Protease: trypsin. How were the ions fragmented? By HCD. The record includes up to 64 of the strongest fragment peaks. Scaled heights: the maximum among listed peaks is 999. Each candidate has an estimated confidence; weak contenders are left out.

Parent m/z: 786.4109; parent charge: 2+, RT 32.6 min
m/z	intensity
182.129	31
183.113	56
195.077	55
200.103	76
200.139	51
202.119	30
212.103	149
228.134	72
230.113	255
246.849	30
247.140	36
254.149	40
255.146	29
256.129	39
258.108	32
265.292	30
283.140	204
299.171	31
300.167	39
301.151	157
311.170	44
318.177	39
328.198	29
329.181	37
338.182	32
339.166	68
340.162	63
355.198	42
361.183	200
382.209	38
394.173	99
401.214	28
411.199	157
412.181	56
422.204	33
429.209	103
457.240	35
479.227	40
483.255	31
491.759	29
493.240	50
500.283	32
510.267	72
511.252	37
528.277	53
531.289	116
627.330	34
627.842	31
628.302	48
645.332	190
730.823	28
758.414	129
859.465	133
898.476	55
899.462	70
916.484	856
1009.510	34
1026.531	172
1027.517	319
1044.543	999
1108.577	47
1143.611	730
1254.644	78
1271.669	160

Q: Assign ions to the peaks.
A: 200.103 b3, 200.139 QV-CO internal, 202.119 TQ-CO internal, 212.103 TQ-H2O internal, 228.134 QV internal, 230.113 TQ internal, 283.140 b4-H2O, 301.151 b4, 311.170 TQV-H2O internal, 329.181 TQV internal, 361.183 y3, 401.214 a5, 411.199 b5-H2O, 412.181 b5-NH3, 429.209 b5, 457.240 y4-NH3, 500.283 a6, 510.267 b6-H2O, 511.252 b6-NH3, 528.277 b6, 531.289 y5, 628.302 y6-NH3, 645.332 y6, 758.414 y7, 859.465 y8, 898.476 y9-H2O, 899.462 y9-NH3, 916.484 y9, 1026.531 y10-H2O, 1027.517 y10-NH3, 1044.543 y10, 1143.611 y11, 1254.644 y12-NH3, 1271.669 y12

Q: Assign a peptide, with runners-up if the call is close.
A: AGATQVQGTINGIGER, probability 99%

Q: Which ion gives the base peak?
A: The peak at m/z 1044.543 is assigned to y10, which represents the last 10 residues (QGTINGIGER), charge 1+.

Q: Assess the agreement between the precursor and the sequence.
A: m/z calculated: 786.4104. Resulting error: +0.6 ppm.

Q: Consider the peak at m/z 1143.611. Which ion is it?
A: m/z 1143.611 is assigned as y11, that is, the last 11 residues (VQGTINGIGER), charge 1+.